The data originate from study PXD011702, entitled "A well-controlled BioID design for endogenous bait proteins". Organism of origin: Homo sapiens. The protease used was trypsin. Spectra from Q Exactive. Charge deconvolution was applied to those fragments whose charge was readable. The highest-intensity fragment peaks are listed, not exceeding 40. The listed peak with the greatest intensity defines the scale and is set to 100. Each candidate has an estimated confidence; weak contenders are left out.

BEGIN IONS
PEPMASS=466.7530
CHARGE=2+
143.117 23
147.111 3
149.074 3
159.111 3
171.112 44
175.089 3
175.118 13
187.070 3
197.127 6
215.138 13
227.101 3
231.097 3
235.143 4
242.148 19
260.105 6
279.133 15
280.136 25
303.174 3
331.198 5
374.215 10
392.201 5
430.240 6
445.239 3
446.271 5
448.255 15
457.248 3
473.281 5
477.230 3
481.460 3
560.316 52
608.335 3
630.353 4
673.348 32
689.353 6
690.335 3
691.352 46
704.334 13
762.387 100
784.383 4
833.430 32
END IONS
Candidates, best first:
  VAAMSVAQR, 99%
Modifications: none
Chemical formula: C38H69N13O12S
Theoretical neutral mass: 931.4909 Da
Backbone bonds with an ion: 8 of 8
From protein: ATP-dependent RNA helicase DHX15 (DHX15, O43143)
Position in protein: 196-204
Protein's organism: Homo sapiens
Precursor neutral mass: 931.491 Da
Residues the ladder does not order: none
Assigned peaks:
ion	m/z
y7	762.387
y5	560.316
y6	691.352
b2	171.112
y6-H2O	673.348
y8	833.430
a2	143.117
b3	242.148
y1	175.118
y3	374.215
y4	473.281
y2	303.174